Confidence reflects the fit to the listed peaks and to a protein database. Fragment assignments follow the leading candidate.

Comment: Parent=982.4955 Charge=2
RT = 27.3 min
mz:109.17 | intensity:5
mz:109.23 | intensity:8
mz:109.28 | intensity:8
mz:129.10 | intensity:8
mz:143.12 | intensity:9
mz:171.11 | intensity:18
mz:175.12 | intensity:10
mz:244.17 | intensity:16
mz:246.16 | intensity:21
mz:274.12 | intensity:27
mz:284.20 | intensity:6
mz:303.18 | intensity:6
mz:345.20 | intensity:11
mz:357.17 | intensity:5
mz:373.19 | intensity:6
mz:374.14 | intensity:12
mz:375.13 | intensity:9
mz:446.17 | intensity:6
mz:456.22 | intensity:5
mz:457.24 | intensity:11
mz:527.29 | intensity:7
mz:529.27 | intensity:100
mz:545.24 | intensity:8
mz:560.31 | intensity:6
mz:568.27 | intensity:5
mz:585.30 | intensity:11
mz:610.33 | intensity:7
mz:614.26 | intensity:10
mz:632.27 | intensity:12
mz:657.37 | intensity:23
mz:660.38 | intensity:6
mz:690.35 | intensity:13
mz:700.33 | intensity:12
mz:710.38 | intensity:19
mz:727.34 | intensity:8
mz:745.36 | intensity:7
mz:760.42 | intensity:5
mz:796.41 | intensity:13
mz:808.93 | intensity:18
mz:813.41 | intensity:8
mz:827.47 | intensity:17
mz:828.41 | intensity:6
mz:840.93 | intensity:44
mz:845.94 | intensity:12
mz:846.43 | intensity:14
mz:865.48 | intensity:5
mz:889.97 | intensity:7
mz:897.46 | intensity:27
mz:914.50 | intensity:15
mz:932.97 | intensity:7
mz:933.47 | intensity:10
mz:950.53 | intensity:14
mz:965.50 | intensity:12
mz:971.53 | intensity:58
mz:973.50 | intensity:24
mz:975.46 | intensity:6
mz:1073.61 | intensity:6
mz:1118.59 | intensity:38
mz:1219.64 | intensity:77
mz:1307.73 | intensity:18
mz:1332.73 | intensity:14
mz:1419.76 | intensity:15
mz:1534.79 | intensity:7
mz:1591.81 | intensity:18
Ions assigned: 529.27 (y5), 1219.64 (y12), 971.53 (y10), 1118.59 (y11), 274.12 (b3), 657.37 (y6), 246.16 (y2), 710.38 (y14²⁺), 171.11 (b2), 1591.81 (y16), 827.47 (y8), 1419.76 (y14), 914.50 (y9), 1332.73 (y13), 796.41 (y16²⁺), 845.94 (y17²⁺), 632.27 (b7), 345.20 (a4), 614.26 (b7-H2O), 175.12 (y1), 933.47 (y19²⁺+i), 375.13 (internal CVGD), 143.12 (a2), 727.34 (b8-H2O), 545.24 (b6), 932.97 (y19²⁺), 610.33 (y12²⁺), 745.36 (b8), 1534.79 (y15), 373.19 (b4), 975.46 (b10-H2O)
Top candidate: VACVGDSITFGSGLKPGEAR
Conf.: 0.99
Other candidates: none in contention
Mass error: -3.5 ppm
Bond coverage: 16 of 19
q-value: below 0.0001
Taxon: Akkermansia muciniphila

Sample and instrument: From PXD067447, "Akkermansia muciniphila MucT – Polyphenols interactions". The sample is from Akkermansia muciniphila ATCC BAA-835. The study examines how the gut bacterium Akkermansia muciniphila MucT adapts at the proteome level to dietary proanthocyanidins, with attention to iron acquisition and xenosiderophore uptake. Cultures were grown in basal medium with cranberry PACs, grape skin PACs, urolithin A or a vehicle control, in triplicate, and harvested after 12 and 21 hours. Sample conditions: strain: MucT (ATCC BAA-835); material: cells; medium: basal medium; treatment: vehicle control; time: 21 h. Peptides were generated by digestion with trypsin. Acquired on Orbitrap Exploris 480 with HCD.